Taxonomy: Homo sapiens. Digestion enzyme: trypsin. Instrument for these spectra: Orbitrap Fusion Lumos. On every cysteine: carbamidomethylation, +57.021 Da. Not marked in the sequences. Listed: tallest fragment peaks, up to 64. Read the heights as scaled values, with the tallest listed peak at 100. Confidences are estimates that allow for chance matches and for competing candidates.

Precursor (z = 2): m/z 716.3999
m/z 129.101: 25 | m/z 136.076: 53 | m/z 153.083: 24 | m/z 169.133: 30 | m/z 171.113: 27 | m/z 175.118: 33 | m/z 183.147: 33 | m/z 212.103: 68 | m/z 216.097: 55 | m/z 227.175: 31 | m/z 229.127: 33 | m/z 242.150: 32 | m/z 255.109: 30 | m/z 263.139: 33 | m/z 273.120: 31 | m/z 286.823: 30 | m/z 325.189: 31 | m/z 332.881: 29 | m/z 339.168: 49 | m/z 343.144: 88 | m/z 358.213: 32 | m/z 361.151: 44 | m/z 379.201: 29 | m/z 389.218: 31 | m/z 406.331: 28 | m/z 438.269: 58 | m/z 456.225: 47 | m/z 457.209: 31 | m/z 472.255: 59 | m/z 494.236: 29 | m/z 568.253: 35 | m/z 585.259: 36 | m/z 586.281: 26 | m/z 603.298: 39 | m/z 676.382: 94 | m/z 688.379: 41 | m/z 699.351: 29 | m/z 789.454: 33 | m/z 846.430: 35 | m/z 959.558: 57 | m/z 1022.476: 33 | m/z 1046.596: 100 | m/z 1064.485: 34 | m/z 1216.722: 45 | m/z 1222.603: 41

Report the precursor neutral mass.
In daltons, 1430.785, from (m/z − 1.00728) × 2.

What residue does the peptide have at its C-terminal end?
It is arginine (R).

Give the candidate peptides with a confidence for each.
NTGISGILPGSLFR (confidence 0.99)

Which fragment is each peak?
y1: 175.12
b2: 216.10
b3-18: 255.11
b3: 273.12
y6: 676.38
y7: 789.45
y9: 959.56
y10: 1046.60
y12: 1216.72